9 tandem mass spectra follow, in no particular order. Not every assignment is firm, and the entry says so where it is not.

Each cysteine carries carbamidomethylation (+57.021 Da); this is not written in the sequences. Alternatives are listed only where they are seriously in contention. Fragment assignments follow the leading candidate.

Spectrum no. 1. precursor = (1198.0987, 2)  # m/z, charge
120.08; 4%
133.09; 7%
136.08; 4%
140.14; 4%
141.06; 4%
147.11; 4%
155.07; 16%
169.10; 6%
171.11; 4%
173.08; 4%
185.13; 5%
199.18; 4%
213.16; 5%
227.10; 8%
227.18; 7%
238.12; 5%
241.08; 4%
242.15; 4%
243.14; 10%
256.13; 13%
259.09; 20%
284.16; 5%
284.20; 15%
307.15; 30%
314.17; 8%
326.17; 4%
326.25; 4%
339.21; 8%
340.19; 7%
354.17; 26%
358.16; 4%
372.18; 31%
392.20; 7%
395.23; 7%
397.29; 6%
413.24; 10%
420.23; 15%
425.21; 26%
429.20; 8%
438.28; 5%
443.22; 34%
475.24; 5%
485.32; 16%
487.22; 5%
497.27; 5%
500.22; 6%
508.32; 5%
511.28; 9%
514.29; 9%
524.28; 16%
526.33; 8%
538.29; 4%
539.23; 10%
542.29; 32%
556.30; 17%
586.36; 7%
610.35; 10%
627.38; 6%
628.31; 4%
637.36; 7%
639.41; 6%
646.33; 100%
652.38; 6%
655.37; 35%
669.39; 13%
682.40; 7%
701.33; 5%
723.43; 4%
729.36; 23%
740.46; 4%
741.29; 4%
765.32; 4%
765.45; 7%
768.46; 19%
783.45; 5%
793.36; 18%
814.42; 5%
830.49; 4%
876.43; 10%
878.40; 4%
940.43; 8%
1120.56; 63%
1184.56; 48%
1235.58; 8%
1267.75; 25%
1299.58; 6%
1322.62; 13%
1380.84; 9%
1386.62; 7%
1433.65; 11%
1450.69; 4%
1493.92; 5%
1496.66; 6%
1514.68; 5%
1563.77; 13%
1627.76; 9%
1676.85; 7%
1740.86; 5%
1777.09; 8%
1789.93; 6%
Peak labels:
- 147.11: y(1) +K
- 307.15: y(2) +C
- 420.23: y(3) +I
- 646.33: y(5) +PE
- 793.36: y(6) +M(+15.99)
- 940.43: y(7) +F
- 1184.56: y(9) +PF
- 1299.58: y(10) +D
- 1386.62: y(11) +S
- 1514.68: y(12) +Q
- 1627.76: y(13) +L
- 259.09: b(2) +EE
- 372.18: b(3) +L
- 443.22: b(4) +A
- 542.29: b(5) +V
- 655.37: b(6) +L
- 768.46: b(7) +L
- 729.36: y(6)-CH4SO
- 876.43: y(7)-CH4SO
- 1120.56: y(9)-CH4SO
- 1235.58: y(10)-CH4SO
- 1322.62: y(11)-CH4SO
- 1450.69: y(12)-CH4SO
- 1496.66: y(12)-H2O
- 1563.77: y(13)-CH4SO
- 1676.85: y(14)-CH4SO
- 1789.93: y(15)-CH4SO
- 241.08: b(2)-H2O
- 354.17: b(3)-H2O
- 425.21: b(4)-H2O
- 524.28: b(5)-H2O
- 637.36: b(6)-H2O
- 514.29: a(5)
- 627.38: a(6)
- 740.46: a(7)
- 171.11: internal-AV
- 185.13: internal-LA
- 199.18: internal-LL-CO
- 213.16: internal-VL
- 227.10: internal-PE
- 227.18: internal-LL
- 242.15: internal-LQ
- 243.14: internal-EL
- 284.20: internal-LAV
- 314.17: internal-ELA
- 326.25: internal-VLL
- 340.19: internal-PEI
- 392.20: internal-PFF
- 413.24: internal-ELAV
- 500.22: internal-PEIC
- 120.08: Imm-F
Proposed peptide: EELAVLLLQSDPFFM(+15.99)PEICK (99%)
Theoretical neutral mass: 2394.1851 Da
Matched intensity: 69%
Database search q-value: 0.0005

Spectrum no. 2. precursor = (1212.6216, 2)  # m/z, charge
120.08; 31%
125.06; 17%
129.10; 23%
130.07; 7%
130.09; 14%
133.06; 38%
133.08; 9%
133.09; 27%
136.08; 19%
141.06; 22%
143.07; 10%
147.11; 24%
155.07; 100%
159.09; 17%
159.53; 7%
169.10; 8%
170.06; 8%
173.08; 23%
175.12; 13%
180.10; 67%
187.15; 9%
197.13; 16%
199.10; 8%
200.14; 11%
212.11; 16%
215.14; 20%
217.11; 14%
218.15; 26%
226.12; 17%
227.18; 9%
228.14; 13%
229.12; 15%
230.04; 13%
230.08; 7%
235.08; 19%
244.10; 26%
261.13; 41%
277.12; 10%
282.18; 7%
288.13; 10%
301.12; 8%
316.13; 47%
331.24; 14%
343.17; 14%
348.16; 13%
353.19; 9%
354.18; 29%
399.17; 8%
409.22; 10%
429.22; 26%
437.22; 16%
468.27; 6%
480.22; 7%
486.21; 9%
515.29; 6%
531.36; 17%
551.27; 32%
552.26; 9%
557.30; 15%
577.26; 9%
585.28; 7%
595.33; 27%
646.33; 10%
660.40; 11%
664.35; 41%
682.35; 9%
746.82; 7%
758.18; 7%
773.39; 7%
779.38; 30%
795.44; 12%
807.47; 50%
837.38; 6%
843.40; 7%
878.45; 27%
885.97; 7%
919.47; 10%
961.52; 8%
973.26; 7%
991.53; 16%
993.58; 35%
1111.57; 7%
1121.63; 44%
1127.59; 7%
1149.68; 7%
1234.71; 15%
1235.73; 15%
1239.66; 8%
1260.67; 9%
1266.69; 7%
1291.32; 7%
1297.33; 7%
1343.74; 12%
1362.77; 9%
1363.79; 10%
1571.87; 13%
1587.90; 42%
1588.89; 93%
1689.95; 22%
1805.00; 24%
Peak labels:
- 147.11: y(1) +K
- 218.15: y(2) +A
- 331.24: y(3) +I
- 531.36: y(5) +SL
- 660.40: y(6) +E
- 807.47: y(7) +F
- 993.58: y(9) +SV
- 1121.63: y(10) +Q
- 1234.71: y(11) +L
- 1362.77: y(12) +Q
- 1587.90: y(14) +PQ
- 261.13: b(2) +LM(+15.99)
- 348.16: b(3) +S
- 837.38: b(8)
- 129.10: y(1)-H2O
- 130.09: y(1)-NH3
- 200.14: y(2)-H2O
- 197.13: b(2)-CH4SO
- 354.18: internal-PQQ
- 595.33: internal-PQQLQ
- 120.08: Imm-F
Proposed peptide: LM(+15.99)SSSVDTPQQLQSVFESLIAK (99%)
Theoretical neutral mass: 2423.2254 Da
Matched intensity: 28%
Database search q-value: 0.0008

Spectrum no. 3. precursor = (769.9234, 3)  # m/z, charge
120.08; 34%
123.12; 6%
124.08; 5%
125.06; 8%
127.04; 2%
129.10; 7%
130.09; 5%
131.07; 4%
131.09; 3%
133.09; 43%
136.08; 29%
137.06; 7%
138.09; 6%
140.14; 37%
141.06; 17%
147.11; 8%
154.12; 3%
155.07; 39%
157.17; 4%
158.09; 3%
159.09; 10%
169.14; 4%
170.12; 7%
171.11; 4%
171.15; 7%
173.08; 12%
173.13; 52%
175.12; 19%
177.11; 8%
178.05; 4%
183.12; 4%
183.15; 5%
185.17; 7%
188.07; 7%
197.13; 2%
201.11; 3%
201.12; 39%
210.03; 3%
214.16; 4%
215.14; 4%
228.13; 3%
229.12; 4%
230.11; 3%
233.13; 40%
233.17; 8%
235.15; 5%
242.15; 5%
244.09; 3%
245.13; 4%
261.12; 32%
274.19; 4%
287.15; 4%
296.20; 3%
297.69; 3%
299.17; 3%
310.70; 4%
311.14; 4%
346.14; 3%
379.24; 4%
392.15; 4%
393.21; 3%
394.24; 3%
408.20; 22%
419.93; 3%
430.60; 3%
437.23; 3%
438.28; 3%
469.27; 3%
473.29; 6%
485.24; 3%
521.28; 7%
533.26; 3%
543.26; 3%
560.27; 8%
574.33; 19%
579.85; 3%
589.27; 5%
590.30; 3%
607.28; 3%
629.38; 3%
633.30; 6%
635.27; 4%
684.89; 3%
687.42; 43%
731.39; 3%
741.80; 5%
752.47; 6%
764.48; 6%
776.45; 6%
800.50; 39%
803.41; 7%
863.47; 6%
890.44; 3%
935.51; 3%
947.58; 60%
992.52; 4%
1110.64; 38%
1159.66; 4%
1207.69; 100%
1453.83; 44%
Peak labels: no ion series assigned
Proposed peptide: no peptide assigned

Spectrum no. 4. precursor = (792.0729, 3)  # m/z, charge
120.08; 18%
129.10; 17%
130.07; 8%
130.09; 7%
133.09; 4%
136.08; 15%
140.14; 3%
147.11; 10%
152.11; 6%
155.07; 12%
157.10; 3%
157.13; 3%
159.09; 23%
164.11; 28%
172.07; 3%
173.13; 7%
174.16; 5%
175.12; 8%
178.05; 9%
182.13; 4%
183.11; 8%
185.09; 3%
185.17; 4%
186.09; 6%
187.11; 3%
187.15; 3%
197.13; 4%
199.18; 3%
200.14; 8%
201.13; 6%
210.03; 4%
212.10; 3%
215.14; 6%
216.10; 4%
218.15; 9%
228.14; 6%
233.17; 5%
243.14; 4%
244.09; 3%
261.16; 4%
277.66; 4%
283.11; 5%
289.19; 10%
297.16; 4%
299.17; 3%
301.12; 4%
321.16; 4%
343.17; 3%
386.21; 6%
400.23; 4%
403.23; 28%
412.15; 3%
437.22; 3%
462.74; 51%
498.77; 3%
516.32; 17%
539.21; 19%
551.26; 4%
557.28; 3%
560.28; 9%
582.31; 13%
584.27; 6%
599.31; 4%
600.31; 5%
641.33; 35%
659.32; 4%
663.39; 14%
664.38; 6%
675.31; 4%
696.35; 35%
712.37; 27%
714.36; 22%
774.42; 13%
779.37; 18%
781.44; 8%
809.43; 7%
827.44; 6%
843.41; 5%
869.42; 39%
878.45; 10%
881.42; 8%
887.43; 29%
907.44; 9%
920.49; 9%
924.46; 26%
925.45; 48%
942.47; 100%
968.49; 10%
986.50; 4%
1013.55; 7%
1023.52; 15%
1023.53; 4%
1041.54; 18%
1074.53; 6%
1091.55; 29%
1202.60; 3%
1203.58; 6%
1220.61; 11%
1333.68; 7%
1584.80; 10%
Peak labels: no ion series assigned
Proposed peptide: no confident match

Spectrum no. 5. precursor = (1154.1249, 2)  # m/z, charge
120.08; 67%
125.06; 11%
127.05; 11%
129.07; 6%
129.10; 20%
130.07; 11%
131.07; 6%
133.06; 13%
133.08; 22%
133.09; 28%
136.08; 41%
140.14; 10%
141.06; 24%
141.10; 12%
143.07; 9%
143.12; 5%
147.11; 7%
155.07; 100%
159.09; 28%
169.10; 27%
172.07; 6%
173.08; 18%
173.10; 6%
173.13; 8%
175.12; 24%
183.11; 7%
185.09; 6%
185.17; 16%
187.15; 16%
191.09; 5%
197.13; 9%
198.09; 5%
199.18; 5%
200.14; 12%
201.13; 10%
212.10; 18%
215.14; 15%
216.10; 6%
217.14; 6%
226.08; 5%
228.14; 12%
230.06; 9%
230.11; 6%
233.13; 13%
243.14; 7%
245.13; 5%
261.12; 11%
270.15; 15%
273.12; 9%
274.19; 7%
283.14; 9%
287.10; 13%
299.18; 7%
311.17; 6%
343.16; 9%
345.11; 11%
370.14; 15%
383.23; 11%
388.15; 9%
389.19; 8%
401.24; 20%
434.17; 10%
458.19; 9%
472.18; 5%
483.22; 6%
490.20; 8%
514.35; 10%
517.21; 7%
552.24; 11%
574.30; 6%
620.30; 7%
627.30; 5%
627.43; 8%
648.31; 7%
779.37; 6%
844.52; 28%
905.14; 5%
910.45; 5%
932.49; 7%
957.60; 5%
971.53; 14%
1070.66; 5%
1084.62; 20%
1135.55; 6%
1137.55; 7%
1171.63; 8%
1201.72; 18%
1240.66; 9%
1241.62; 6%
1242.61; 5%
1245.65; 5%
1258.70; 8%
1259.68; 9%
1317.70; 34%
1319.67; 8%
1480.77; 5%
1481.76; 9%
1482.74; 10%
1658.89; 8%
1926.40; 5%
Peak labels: no ion series assigned
Proposed peptide: no confident match

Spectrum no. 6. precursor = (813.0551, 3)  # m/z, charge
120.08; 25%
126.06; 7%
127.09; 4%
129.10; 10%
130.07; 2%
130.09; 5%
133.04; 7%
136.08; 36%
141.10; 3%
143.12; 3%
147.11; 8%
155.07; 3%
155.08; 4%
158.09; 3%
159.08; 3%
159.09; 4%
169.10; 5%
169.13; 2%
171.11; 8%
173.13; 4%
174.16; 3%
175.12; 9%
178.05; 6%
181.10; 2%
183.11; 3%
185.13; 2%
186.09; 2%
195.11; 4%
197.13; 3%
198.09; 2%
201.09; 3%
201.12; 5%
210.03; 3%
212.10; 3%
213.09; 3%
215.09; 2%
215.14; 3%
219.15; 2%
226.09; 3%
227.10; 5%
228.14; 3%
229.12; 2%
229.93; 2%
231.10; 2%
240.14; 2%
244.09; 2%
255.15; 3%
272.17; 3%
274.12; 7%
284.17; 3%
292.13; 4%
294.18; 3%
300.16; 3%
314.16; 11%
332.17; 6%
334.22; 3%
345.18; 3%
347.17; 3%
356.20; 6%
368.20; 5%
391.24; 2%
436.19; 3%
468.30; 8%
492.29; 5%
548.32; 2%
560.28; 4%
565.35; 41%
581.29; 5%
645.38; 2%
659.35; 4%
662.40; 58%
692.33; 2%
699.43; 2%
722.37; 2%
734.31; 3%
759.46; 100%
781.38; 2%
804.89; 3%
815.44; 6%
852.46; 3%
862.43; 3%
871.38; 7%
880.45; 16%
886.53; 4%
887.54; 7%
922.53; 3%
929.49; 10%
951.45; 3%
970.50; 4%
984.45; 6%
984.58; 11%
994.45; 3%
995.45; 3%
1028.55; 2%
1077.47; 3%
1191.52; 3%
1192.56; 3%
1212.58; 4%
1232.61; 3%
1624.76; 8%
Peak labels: no ion series assigned
Proposed peptide: no peptide assigned

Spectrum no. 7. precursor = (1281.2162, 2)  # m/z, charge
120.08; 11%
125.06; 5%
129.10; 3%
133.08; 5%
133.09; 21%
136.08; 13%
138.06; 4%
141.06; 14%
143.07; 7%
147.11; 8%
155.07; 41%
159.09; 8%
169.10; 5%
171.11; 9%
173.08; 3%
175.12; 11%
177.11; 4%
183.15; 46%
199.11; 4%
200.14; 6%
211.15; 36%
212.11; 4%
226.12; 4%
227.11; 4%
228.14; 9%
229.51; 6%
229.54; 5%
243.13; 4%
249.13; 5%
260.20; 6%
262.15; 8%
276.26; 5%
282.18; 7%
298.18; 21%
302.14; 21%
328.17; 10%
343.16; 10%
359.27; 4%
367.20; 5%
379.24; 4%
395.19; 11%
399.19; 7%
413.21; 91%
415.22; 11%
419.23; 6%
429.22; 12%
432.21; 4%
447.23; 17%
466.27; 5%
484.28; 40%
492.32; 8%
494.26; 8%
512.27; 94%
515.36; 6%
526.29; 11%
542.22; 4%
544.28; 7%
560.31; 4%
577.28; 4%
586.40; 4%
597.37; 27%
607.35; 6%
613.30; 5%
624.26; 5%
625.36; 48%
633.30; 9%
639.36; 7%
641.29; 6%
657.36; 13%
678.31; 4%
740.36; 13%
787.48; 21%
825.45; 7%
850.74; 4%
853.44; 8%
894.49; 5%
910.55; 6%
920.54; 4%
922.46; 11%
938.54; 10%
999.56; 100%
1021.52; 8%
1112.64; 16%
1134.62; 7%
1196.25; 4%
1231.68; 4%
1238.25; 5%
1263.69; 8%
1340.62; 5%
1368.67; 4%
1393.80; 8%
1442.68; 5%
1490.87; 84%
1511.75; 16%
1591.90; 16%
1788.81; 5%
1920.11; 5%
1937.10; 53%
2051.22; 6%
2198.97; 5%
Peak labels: no ion series assigned
Proposed peptide: unknown

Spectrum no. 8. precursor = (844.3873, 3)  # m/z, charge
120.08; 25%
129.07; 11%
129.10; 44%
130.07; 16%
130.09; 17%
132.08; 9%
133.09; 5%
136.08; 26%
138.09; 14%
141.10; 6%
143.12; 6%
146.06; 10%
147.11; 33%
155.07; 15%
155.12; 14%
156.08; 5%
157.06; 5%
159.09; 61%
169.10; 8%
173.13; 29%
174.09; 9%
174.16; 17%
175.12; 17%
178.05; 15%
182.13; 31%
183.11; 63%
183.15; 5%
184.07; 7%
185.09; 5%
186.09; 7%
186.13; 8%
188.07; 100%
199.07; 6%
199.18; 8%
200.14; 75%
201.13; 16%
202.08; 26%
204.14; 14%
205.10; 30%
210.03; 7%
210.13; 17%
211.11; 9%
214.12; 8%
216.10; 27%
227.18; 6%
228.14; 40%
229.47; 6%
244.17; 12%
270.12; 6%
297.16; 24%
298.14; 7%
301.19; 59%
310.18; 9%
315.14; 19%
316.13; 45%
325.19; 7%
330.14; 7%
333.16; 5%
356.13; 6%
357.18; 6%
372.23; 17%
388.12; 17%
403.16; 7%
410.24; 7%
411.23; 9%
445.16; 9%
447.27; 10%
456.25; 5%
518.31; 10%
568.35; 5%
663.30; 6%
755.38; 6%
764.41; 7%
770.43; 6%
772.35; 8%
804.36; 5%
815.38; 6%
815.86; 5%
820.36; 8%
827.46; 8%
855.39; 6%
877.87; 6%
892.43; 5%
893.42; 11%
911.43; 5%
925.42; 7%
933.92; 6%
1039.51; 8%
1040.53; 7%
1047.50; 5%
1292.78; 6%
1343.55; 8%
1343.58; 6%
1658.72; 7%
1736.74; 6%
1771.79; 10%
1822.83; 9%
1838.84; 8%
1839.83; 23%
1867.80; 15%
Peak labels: no ion series assigned
Proposed peptide: unidentified

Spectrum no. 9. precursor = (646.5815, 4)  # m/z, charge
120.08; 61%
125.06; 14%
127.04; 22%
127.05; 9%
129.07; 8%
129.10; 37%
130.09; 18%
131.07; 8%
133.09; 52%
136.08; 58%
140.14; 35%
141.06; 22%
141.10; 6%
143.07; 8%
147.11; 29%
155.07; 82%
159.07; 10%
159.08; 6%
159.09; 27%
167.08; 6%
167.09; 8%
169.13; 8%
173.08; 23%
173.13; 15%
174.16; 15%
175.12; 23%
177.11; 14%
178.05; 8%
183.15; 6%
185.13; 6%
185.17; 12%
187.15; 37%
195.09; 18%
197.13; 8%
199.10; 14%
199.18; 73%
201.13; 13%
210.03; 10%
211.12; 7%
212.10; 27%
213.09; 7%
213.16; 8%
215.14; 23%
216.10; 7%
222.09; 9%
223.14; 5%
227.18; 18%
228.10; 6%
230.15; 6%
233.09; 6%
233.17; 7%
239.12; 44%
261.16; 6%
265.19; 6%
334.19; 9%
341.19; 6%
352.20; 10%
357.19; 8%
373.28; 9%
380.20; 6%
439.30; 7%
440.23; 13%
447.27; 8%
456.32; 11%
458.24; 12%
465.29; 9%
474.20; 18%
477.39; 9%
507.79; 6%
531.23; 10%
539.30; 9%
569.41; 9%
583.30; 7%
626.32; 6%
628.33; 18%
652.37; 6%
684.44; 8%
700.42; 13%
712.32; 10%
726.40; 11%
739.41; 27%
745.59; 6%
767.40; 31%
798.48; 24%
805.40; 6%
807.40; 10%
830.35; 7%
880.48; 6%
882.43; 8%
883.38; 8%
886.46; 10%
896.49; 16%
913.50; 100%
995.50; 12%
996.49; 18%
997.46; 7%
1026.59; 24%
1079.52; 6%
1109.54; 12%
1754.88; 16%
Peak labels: no ion series assigned
Proposed peptide: none found

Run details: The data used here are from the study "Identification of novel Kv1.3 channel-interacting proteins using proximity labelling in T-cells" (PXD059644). Taxonomy: Homo sapiens. Proximity-labelling proteomics to find proteins interacting with the Kv1.3 potassium channel in Jurkat T cells. TurboID was fused to the N or C terminus of Kv1.3, or to a C-terminal fusion lacking the PDZ-binding motif, and stably expressed. Biotinylated proteins (streptavidin pull-down) and whole-cell proteomes were compared with untransduced control cells (n=3 per group). The digest was prepared with trypsin. For these measurements the instrument was Q Exactive. Charge deconvolution was applied to those fragments whose charge was readable.